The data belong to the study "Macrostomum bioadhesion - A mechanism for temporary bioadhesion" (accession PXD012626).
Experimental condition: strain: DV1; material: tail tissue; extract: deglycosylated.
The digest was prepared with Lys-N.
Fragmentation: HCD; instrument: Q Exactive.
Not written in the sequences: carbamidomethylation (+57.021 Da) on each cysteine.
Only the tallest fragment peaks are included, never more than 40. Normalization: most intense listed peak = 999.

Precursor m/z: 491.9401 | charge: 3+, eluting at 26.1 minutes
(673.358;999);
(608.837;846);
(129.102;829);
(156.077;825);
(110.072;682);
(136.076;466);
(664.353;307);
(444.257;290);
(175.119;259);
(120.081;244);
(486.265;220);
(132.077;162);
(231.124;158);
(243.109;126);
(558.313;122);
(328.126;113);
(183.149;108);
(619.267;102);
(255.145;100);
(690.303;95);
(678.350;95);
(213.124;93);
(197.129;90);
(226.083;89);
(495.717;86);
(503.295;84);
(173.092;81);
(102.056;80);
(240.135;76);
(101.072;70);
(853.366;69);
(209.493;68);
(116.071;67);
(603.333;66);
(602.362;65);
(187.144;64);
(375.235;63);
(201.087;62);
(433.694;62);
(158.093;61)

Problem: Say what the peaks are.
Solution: 175.119 [y1 +R]; 375.235 [y3 +SL]; 503.295 [y4 +Q]; 602.362 [y5 +V]; 444.257 [y7(2+) +RE]; 558.313 [y9(2+) +LD]; 608.837 [y10(2+) +T]; 673.358 [y11(2+) +E]; 486.265 [b8(2+)]; 158.093 [y1-NH3]; 664.353 [y11-H2O(2+)]; 240.135 [b2-H2O]; 101.072 [Imm-Q]; 102.056 [Imm-E]

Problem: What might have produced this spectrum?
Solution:
1) KETLDREVQSLR	firm, 99%

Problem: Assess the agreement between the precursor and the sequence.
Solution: We calculate m/z 491.9388, so the error is +2.6 ppm.

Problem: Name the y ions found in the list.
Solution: y1, y3, y4, y5, y7, y9, y10 and y11.

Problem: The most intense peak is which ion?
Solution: The signal at m/z 673.358 corresponds to y11(2+), namely the last 11 residues (ETLDREVQSLR), charge 2+.

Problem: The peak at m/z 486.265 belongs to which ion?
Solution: m/z 486.265 is due to b8(2+), that is, the first 8 residues (KETLDREV), charge 2+.